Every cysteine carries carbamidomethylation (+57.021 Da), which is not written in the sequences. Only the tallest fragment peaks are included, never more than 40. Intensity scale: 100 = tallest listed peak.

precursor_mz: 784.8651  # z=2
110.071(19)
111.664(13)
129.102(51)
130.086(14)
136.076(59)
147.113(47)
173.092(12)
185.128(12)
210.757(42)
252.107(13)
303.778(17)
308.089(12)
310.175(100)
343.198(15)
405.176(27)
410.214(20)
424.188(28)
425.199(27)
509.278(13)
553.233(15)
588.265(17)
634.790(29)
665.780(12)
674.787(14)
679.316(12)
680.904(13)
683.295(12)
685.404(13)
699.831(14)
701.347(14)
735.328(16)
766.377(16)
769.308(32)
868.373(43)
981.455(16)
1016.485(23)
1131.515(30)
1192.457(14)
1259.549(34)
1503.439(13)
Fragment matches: 110.071 immonium H, 129.102 y1-H2O, 130.086 y1-NH3, 136.076 immonium Y, 147.113 y1, 252.107 int NH, 310.175 y2, 425.199 y3, 553.233 b5, 588.265 y4, 634.790 y10^2, 683.295 y11-NH3^2, 701.347 y5, 735.328 y12^2, 769.308 b7, 868.373 b8, 981.455 b9, 1016.485 y8, 1131.515 y9, 1259.549 b11
Peptide: VSNHDSEVLYDYK
ID confidence: high
PTMs: none | Chemical formula: C69H101N17O25 | Theoretical neutral mass: 1567.7155 Da | Matched intensity: 65% | Protein: Uncharacterized protein LOC116293621 (LOC116293621, A0A6P8HKN2) | Residues: 54-66 | Precursor neutral mass: 1567.716 Da

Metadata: Biological source: Actinia fragacea. Sample details: extract: SDT buffer protein extract, trypsin digest. Peptides were produced with trypsin as the protease. Setup: Q Exactive HF, HCD.